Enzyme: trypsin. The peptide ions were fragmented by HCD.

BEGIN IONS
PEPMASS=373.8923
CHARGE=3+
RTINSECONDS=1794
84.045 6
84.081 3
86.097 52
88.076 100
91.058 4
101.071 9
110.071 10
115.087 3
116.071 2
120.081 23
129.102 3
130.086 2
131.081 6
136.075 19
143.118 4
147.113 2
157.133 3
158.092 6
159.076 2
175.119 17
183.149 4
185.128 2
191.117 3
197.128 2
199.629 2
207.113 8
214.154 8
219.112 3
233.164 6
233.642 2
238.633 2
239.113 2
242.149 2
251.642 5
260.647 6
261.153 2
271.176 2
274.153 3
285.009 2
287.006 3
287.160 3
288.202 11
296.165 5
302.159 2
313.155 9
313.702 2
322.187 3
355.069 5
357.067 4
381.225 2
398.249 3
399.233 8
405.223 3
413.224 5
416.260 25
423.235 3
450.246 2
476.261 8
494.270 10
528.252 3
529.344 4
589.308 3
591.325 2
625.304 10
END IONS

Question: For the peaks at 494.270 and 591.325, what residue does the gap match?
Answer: The difference is 97.055, which corresponds to proline (P), residue mass 97.053.

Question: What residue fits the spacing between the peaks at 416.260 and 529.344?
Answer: The match is leucine or isoleucine (L/I): gap 113.084, residue mass 113.084.

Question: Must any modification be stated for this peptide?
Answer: None.

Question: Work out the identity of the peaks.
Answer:
immonium L/I	86.097
y3	416.260
y1	175.119
y2	288.202
immonium H	110.071
b5	494.270
immonium Q	101.071
b5-18	476.261
y3-17	399.233
y1-17	158.092
immonium Q-17	84.045
b6^2+	296.165
y4	529.344
b6-18^2+	287.160
b4	423.235
b3	322.187
a2	157.133
b4-18	405.223
y3-18	398.249
b6	591.325
b5-18^2+	238.633
b2	185.128
y2-17	271.176
y5^2+	313.702

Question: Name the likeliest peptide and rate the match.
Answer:
- ALHTAPIQLR	99%